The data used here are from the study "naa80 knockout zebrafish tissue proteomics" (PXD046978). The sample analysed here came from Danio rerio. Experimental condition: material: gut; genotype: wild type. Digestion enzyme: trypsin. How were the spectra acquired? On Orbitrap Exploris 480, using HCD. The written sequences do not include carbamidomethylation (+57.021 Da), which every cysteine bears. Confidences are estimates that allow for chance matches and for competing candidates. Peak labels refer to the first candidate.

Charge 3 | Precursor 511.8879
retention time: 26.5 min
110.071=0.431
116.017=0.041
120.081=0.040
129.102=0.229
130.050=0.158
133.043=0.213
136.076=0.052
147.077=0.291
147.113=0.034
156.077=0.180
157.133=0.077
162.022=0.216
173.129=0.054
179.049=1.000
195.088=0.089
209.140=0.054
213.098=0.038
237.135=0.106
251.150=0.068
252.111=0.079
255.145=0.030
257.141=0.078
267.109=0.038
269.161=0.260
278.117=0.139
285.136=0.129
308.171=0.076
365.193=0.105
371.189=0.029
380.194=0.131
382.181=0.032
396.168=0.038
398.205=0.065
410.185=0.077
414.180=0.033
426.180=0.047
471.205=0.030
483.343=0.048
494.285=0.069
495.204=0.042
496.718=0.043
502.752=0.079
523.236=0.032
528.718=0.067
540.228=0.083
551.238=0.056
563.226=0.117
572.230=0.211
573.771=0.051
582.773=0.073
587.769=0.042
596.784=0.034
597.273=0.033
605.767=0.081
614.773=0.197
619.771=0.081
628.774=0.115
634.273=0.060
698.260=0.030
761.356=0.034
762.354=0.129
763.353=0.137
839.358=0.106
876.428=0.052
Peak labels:
m/z 110.071: imm(H)
m/z 120.081: imm(F)
m/z 133.043: imm(C(cam))
m/z 179.049: y_1
m/z 257.141: a_2
m/z 278.117: y_2
m/z 285.136: b_2
m/z 396.168: b_3-H2O
m/z 410.185: y_7-NH3(2+)
m/z 414.180: b_3
m/z 471.205: b_7(2+)
m/z 528.718: b_8(2+)
m/z 551.238: b_4
m/z 563.226: b_9-H2O(2+)
m/z 572.230: b_9(2+)
m/z 619.771: b_10-H2O(2+)
m/z 628.774: b_10(2+)
m/z 634.273: b_5-CH4SO
Sequences that fit:
1. HFEHM[Oxidation]KDDSIVC	0.99
Modifications: oxidation on M5; Monoisotopic mass: 1532.6388 Da; Share of listed intensity explained: 42%; Backbone bonds with an ion: 8 of 11; Source protein: adenosylhomocysteinase (ahcy, Q803T5); Residues: 287-298; Species: Danio rerio